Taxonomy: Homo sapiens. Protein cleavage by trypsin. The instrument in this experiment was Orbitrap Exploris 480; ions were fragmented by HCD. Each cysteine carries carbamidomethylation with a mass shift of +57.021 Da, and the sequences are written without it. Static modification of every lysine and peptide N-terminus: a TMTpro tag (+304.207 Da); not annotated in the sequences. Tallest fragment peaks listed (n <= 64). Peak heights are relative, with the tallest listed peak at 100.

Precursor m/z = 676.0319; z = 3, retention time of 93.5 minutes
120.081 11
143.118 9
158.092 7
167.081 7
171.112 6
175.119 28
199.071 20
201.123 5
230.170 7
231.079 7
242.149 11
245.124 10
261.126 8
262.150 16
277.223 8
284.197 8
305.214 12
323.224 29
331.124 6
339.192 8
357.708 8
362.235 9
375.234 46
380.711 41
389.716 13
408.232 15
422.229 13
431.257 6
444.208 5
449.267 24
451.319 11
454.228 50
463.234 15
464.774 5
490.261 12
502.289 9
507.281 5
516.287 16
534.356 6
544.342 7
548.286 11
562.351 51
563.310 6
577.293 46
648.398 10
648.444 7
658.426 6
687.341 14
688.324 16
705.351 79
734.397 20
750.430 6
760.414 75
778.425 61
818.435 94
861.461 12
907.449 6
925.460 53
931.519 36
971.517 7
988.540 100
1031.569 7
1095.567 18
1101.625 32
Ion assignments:
175.119 y(1)
262.150 y(2)
375.234 y(3)
490.261 y(4)
577.293 y(5)
705.351 y(6)
818.435 y(7)
931.519 y(8)
988.540 y(9)
1101.625 y(10)
362.235 b(1)
449.267 b(2)
562.351 b(3)
778.425 b(5)
925.460 b(6)
1095.567 b(8)
158.092 y(1)-17
245.124 y(2)-17
687.341 y(6)-18
688.324 y(6)-17
971.517 y(9)-17
431.257 b(2)-18
544.342 b(3)-18
760.414 b(5)-18
861.461 b(6)-64
907.449 b(6)-18
1031.569 b(8)-64
534.356 a(3)
750.430 a(5)
143.118 internal LG-28
171.112 internal LG
201.123 internal SL
242.149 internal LQ
261.126 internal M[+15.9949]L
284.197 internal LGL
331.124 internal QSD
444.208 internal LQSD
305.214 whole tag
Best match: GSLDTM[+15.9949]LGLLQSDLSR
Assignment confidence: almost certain
Calculated mass: 2025.0737 Da
Mass error: +0.1 ppm
Bond coverage: 14 of 15
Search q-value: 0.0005
Species: Homo sapiens
Residues whose order the peaks leave open: D4-T5